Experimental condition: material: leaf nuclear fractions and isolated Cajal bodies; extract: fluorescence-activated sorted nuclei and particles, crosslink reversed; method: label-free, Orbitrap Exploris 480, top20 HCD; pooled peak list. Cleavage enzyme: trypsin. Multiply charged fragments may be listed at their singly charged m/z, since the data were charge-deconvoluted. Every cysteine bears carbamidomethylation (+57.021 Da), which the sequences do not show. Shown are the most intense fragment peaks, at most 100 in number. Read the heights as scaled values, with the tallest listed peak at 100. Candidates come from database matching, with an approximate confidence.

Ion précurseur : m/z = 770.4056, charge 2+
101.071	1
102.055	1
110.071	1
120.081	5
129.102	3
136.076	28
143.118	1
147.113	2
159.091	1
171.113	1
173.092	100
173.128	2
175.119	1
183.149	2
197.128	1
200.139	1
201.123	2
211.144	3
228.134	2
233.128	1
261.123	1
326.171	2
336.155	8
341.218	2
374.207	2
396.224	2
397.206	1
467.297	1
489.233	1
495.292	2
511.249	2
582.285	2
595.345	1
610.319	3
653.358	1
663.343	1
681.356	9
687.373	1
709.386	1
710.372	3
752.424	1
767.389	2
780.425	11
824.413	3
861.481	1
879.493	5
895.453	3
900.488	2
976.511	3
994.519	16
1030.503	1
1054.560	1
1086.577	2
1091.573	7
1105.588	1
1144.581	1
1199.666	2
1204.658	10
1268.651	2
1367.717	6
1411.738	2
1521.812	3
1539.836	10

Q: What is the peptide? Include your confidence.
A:
1. VAGGPLGEVVDPLYPG (high, 99%)

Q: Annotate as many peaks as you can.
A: 102.055: E immonium; 136.076: Y immonium; 143.118: a_2; 171.113: b_2; 173.092: y_2; 183.149: internal-PL-CO; 200.139: a_3; 211.144: internal-PL; 228.134: b_3; 233.128: internal-YP-CO; 261.123: internal-YP; 326.171: internal-DPL; 336.155: y_3; 374.207: internal-PLY; 397.206: internal-PLGE; 467.297: a_6; 489.233: internal-DPLY; 495.292: b_6; 595.345: internal-PLGEVV; 653.358: a_8; 663.343: b_8-H2O; 681.356: b_8; 780.425: b_9; 861.481: b_10-H2O; 879.493: b_10; 976.511: b_11-H2O; 994.519: b_11; 1091.573: b_12; 1204.658: b_13; 1367.717: b_14

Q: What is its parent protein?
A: Chlorophyll a-b binding protein 21, chloroplastic (CAB21, P27493, Nicotiana tabacum), residues 176 to 191 (shared; other genes: 35).

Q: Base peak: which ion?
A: You are looking at y_2 at m/z 173.092, which corresponds to the last 2 residues (PG), charge 1+.

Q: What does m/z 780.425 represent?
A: That's b_9 at m/z 780.425, in other words the first 9 residues (VAGGPLGEV), charge 1+.